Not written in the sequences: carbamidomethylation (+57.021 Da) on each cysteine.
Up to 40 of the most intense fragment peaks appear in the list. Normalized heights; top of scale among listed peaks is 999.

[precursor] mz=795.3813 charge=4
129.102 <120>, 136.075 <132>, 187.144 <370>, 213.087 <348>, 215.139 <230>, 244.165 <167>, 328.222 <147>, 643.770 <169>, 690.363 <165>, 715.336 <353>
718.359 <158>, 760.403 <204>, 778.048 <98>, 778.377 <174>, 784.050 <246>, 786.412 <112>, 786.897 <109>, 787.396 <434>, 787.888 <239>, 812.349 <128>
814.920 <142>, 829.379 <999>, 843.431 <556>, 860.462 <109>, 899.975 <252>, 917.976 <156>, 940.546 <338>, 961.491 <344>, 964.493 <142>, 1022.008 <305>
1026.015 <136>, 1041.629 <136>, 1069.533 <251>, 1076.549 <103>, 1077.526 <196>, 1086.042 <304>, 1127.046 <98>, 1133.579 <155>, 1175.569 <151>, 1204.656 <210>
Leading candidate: GIRGDSENPDSESDSISEVYTPTIQKEPK
Assignment confidence: probable, 90%
Elemental formula: C133H212N36O54
Monoisotopic mass: 3177.4950 Da
Intensity explained: 55%
Backbone bonds with an ion: 12 of 28
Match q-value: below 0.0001
Stretches of unproven order: G1-E7, S15-I16, S17-V19, Y20-T21, P22-E27, P28-K29
Peak assignments:
129.102 → y1-H2O
136.075 → Y immonium
187.144 → int(TI-CO)
213.087 → int(PD)
215.139 → int(TI)
244.165 → y2
715.336 → b7
760.403 → y13^2
784.050 → y21^3
812.349 → b8-NH3
829.379 → b8
860.462 → y15^2
917.976 → y16^2
940.546 → y8
961.491 → y17^2
1026.015 → y18^2
1069.533 → y19^2
1127.046 → y20^2
1175.569 → y21^2
1204.656 → y10

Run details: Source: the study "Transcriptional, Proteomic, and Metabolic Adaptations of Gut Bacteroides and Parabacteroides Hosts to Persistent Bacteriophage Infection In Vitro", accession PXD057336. The digesting enzyme was trypsin. Spectra were acquired by HCD fragmentation; the instrument was Orbitrap Exploris 480.